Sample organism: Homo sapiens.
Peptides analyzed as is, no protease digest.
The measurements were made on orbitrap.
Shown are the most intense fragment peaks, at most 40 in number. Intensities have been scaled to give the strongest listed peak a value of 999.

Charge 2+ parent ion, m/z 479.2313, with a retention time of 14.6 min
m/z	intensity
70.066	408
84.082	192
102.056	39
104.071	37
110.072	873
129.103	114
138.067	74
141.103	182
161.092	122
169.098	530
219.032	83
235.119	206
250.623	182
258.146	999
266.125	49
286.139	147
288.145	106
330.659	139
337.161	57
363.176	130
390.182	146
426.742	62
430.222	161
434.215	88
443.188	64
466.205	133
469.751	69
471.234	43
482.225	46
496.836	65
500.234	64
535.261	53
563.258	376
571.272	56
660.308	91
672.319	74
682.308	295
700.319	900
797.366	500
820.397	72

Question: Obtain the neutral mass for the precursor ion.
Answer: 956.448 Da, which is the difference m/z − 1.00728 multiplied by 2.

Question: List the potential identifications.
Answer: HPAGHAEPAA
Match confidence: confident
Not ruled out: none

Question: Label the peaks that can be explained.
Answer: 161.092 y2 | 258.146 y3 | 820.397 y9 | 235.119 b2 | 363.176 b4 | 500.234 b5 | 250.623 b5^2 | 571.272 b6 | 286.139 b6^2 | 700.319 b7 | 797.366 b8 | 288.145 b3-H2O | 482.225 b5-H2O | 682.308 b7-H2O | 390.182 b8-H2O^2 | 672.319 a7 | 141.103 int. PA-CO | 169.098 int. PA | 266.125 int. AGH | 337.161 int. AGHA | 434.215 int. PAGHA | 563.258 int. PAGHAE | 70.066 P immonium | 102.056 E immonium | 110.072 H immonium